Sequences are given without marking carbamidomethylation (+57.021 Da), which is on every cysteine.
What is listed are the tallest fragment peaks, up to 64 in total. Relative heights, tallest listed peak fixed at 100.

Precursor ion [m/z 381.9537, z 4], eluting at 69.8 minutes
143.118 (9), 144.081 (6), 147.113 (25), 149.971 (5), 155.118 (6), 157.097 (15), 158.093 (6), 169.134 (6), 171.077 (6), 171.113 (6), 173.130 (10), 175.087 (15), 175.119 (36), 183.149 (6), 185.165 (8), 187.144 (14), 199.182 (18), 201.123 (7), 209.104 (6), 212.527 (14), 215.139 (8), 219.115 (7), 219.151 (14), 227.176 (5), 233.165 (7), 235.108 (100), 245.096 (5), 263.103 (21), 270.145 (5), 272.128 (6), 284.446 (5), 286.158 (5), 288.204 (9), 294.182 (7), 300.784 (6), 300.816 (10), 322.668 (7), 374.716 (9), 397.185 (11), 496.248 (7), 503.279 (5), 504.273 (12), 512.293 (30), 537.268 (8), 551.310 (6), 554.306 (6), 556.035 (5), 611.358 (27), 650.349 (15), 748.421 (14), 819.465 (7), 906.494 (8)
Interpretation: GVDFVTSAHVSHLR
Assignment confidence: 99%
Modified residues: none | Calculated monoisotopic mass: 1523.7845 Da | Backbone bonds with an ion: 10 of 13 | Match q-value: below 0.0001 | Taxon: Rattus norvegicus | Observed mass: 1523.786 Da
Assigned peaks: 175.119 y1, 288.204 y2, 512.293 y4, 611.358 y5, 748.421 y6, 374.716 y6^2, 819.465 y7, 906.494 y8, 504.273 y9^2, 157.097 b2, 272.128 b3, 158.093 y1-NH3, 397.185 internal-TSAH

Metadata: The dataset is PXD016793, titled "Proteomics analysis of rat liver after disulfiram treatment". The sample was obtained from Rattus norvegicus. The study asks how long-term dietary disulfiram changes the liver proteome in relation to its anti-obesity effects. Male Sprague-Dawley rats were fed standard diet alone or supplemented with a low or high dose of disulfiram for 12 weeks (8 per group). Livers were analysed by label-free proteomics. Recorded for this sample: strain: Sprague-Dawley; material: liver; treatment: disulfiram; dose: 100 mg/kg body weight; medium: standard diet; time: 12 weeks. Proteins were proteolysed with trypsin. Instrument: Q Exactive; fragmentation: HCD.